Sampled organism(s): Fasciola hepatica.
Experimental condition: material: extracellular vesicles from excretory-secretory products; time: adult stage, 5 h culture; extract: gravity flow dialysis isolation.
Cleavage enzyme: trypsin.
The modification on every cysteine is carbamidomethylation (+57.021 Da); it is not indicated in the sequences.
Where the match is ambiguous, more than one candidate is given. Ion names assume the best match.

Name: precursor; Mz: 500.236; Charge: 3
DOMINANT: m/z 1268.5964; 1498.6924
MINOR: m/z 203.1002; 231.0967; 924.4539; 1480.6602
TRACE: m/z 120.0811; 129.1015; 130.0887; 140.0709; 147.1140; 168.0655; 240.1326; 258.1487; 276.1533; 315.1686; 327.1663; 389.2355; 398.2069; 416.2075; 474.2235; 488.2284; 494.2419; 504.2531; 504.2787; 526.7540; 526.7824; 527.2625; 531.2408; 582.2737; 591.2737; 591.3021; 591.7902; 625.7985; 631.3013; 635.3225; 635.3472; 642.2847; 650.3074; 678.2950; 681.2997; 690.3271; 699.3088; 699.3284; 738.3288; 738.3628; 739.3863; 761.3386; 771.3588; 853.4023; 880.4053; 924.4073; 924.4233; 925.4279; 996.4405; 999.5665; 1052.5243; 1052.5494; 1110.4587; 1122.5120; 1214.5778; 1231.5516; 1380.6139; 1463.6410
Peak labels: imm. F (120.0811) | y(1)-H2O (129.1015) | y(1)-NH3 (130.0887) | y(1) (147.1140) | a(2) (203.1002) | b(2) (231.0967) | y(2)-H2O (258.1487) | y(2) (276.1533) | internal KAD (315.1686) | y(3) (389.2355) | y(10)-H2O++ (582.2737) | y(5) (591.3021) | y(11)-H2O++ (625.7985) | y(12)-H2O++ (690.3271) | y(12)++ (699.3284) | y(6) (738.3628) | b(7) (761.3386) | y(7) (853.4023) | y(8) (924.4233) | y(9) (1052.5243) | b(10) (1110.4587) | y(11) (1268.5964) | y(12)-NH3 (1380.6139) | prec (1498.6924)
Best match: TESEKADFSDLEK (0.99)
PTMs: none; Formula: C63H99N15O27; Bonds covered: 10 of 12; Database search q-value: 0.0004; Source protein: Charged multivesicular body protein 2b (D915_005384, A0A4E0S0J0); Neutral mass: 1497.686 Da